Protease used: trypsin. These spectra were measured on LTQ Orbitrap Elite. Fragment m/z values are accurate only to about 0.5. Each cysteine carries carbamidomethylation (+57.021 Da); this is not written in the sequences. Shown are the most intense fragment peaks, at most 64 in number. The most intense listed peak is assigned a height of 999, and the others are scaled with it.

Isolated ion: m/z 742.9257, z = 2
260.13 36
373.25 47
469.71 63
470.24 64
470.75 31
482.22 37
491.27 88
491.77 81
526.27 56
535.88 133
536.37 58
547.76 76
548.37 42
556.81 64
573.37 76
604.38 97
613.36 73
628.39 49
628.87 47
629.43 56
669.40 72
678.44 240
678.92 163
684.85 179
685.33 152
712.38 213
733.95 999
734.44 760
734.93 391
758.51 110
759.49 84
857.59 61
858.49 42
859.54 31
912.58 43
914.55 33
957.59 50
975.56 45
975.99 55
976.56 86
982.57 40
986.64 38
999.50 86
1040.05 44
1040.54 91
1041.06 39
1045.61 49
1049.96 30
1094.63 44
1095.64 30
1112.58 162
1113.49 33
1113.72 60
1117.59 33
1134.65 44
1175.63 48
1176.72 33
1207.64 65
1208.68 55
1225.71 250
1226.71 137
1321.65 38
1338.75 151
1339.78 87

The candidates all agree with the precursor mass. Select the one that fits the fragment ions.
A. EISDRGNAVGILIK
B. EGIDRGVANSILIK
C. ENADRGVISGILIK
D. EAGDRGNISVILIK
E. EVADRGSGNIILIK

Answer: B

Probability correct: 0.99
Interpreted peaks: 260.13 y2+; 373.25 y3+; 491.27 b10-H2O++; 535.88 y10++; 573.37 y5+; 604.38 b12-H2O++; 628.39 b6+; 678.44 y13++; 733.95 parent-H2O++; 758.51 y7+; 857.59 y8+; 858.49 y8+ iso1; 912.58 b9+; 914.55 y9+; 982.57 b10-NH3+; 999.50 b10+; 1094.63 b11-H2O+; 1112.58 b11+; 1113.49 b11+ iso1; 1207.64 b12-H2O+; 1225.71 b12+; 1226.71 b12+ iso1; 1321.65 b13-NH3+; 1338.75 b13+; 1339.78 b13+ iso1